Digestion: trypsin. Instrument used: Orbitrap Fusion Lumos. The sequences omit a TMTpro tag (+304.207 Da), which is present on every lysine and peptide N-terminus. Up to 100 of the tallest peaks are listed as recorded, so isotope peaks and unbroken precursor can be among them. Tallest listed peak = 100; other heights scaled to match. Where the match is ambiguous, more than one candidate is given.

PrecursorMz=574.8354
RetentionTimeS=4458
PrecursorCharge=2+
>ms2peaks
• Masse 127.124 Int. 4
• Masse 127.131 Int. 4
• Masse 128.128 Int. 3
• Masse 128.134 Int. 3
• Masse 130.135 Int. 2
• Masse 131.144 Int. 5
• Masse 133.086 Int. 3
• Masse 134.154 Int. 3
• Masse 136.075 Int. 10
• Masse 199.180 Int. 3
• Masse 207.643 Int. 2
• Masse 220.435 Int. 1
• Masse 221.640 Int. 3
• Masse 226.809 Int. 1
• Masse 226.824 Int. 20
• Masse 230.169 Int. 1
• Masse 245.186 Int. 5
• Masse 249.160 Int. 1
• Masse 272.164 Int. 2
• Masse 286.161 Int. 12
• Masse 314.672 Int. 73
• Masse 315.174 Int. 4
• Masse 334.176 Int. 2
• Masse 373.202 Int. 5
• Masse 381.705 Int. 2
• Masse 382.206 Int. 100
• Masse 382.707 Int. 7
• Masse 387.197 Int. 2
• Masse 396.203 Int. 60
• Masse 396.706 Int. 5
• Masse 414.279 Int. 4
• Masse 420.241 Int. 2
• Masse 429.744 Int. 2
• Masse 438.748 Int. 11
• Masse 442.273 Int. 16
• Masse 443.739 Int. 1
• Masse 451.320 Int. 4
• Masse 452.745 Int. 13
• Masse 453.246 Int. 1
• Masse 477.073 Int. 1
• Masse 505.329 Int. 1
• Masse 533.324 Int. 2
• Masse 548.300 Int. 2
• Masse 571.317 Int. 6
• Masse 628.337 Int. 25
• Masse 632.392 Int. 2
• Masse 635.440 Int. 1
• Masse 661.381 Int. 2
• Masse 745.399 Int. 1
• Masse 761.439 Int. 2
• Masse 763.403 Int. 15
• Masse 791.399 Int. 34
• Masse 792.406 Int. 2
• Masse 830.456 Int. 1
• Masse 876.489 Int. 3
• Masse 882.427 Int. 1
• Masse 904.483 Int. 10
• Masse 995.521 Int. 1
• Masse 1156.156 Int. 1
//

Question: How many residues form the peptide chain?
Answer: 7 residues in total.

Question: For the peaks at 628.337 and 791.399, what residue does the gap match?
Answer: Here the gap is 163.062, a match for tyrosine (Y) with its residue mass of 163.063.

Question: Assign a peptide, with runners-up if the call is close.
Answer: HEGYLLL
Confidence: 0.90

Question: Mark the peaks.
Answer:
245.19 → y(2)
442.27 → b(1)
571.32 → b(2)
628.34 → b(3)
791.40 → b(4)
396.20 → b(4)^2+
904.48 → b(5)
452.75 → b(5)^2+
387.20 → b(4)-18^2+
443.74 → b(5)-18^2+
414.28 → a(1)
763.40 → a(4)
876.49 → a(5)
334.18 → internal-GYL
136.08 → Imm-Y
127.12 → tag reporter
127.13 → tag reporter
128.13 → tag reporter
128.13 → tag reporter
130.14 → tag reporter
131.14 → tag reporter
134.15 → tag reporter
396.71 → b(4)^2+ 13C
453.25 → b(5)^2+ 13C
792.41 → b(4) 13C

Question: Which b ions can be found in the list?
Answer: b1, b2, b3, b4 and b5.

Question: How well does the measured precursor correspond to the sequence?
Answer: Error in ppm: 0.0 (calculated m/z 574.8354).

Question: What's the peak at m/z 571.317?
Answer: At m/z 571.317: b(2), corresponding to the first 2 residues (HE), charge 1+.

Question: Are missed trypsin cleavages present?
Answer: It has none.